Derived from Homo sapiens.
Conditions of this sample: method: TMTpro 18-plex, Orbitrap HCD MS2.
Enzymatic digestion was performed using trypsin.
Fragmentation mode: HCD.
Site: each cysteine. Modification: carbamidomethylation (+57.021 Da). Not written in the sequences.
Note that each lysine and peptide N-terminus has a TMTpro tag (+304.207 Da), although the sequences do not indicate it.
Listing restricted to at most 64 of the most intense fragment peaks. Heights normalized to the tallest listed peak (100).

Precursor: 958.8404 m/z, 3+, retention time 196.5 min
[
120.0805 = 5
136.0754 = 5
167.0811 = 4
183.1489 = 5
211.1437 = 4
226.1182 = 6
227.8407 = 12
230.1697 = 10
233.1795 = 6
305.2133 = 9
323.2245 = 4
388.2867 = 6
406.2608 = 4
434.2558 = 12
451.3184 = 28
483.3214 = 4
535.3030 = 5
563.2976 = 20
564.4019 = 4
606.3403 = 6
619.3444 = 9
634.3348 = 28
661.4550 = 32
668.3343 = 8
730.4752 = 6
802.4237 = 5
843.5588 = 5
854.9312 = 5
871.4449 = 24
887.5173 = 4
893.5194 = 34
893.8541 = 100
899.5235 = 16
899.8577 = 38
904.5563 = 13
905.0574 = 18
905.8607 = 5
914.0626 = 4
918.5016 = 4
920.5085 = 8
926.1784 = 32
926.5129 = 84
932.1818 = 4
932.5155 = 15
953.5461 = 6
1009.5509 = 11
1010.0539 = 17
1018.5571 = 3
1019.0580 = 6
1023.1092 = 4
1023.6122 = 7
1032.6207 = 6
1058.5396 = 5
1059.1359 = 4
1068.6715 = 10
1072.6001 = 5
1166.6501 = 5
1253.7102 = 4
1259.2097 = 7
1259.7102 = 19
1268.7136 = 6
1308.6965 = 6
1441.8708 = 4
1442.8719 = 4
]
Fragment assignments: 451.3184 = y1, 564.4019 = y2, 661.4550 = y3, 535.3030 = y6++, 1166.6501 = y7, 953.5461 = y13++, 434.2558 = b1, 563.2976 = b2, 634.3348 = b3, 802.4237 = b5, 668.3343 = b9++, 854.9312 = b12++, 730.4752 = y4-H3PO4, 843.5588 = y5-H3PO4, 1068.6715 = y7-H3PO4, 1441.8708 = y10-H3PO4, 904.5563 = y13-H3PO4++, 871.4449 = b6-H3PO4, 619.3444 = b9-H3PO4++, 918.5016 = b14-H3PO4++, 1058.5396 = b16-H3PO4++, 406.2608 = a1, 606.3403 = a3, 926.1784 = p-H3PO4+++, 136.0754 = imm. Y, 305.2133 = cleaved tag, 905.0574 = y13-H3PO4++ 13C, 926.5129 = p-H3PO4+++ 13C, 1442.8719 = y10-H3PO4 13C
Shortlist:
1. EEAPAS[Phospho]PLRPLYPQIS[Phospho]PLK | 0.99
Chemical formula: C113[13C]14H208N26[15N]4O40P2; Monoisotopic mass: 2873.4990 Da; Precursor mass error: +0.1 ppm; Matched intensity: 50%; Bond coverage: 11 of 18; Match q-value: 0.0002; Organism: Homo sapiens; Precursor neutral mass: 2873.499 Da; Residues whose order the peaks leave open: P4-A5, P7-R9, P10-Y12, Q14-S16